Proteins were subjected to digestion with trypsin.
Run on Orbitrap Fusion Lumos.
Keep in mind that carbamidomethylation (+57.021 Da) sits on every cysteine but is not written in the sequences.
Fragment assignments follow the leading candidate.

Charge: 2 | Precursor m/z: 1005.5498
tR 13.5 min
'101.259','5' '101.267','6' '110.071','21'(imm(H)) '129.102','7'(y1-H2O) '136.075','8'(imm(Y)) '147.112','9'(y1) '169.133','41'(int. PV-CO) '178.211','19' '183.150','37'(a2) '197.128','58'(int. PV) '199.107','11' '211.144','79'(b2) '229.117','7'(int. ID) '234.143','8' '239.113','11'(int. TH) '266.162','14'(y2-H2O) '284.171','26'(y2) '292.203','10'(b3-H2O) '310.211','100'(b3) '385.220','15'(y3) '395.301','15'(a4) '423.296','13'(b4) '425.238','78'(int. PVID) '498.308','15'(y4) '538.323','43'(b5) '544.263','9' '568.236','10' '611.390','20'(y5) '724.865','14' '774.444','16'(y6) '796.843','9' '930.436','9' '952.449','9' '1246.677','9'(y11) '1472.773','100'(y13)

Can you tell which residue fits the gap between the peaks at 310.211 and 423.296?
The interval measures 113.085 and matches leucine or isoleucine (L/I), residue mass 113.084.

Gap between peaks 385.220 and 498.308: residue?
With a residue mass of 113.084, leucine or isoleucine (L/I) matches the gap of 113.088.

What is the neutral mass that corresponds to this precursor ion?
Using (m/z − 1.00728) × 2, the mass is 2009.085 Da.

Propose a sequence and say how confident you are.
LPVIDPESGNTLYILTHK, very strong, 99%

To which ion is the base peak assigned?
The signal at m/z 1472.773 is annotated y13: the last 13 residues (PESGNTLYILTHK), charge 1+.